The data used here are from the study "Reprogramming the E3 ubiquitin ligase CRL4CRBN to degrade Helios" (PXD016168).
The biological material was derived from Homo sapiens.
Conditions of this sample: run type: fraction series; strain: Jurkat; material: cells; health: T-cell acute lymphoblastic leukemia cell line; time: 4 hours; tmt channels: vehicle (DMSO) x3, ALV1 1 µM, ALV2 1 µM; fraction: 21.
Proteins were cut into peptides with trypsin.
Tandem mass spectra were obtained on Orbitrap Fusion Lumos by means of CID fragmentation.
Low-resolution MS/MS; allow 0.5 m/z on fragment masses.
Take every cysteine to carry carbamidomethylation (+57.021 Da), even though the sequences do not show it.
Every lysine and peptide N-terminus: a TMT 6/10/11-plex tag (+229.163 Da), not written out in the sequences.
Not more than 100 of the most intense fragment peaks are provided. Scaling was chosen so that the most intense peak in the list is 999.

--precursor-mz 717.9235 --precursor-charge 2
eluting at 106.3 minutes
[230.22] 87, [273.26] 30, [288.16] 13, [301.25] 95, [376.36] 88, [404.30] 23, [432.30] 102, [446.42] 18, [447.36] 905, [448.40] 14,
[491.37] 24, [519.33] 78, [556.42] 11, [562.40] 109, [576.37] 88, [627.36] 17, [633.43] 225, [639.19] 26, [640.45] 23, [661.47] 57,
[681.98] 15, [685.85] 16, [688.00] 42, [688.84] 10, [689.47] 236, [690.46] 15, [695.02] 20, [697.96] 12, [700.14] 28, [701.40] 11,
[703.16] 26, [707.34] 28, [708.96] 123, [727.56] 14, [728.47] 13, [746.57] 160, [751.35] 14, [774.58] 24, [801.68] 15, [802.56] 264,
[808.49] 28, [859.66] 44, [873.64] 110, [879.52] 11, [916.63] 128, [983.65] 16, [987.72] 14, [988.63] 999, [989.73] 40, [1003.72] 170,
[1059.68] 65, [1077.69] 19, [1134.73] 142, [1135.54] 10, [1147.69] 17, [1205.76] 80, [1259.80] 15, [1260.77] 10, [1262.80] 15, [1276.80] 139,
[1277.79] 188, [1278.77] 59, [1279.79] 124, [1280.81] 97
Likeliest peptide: AMSGLIADAK
Estimated confidence: near certain, 99%
Runners-up: none
Calculated monoisotopic mass: 1433.8318 Da
Backbone bonds with an ion: 9 of 9
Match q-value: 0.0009
From protein: Proteasome subunit alpha type-5 (PSMA5, P28066)
Residues: 77-86
Organism: Homo sapiens
Neutral mass: 1433.832 Da
Specificity: one end was not made by the enzyme
Stretches of unproven order: none
Annotation:
  376.36 y1
  447.36 y2
  562.40 y3
  633.43 y4
  746.57 y5
  859.66 y6
  916.63 y7
  1003.72 y8
  1134.73 y9
  301.25 b1
  432.30 b2
  519.33 b3
  576.37 b4
  689.47 b5
  802.56 b6
  873.64 b7
  988.63 b8
  1059.68 b9
  273.26 a1
  404.30 a2
  491.37 a3
  661.47 a5
  774.58 a6
  708.96 prec-H2O++
  448.40 y2 iso1
  690.46 b5 iso1
  989.73 b8 iso1
  1135.54 y9 iso1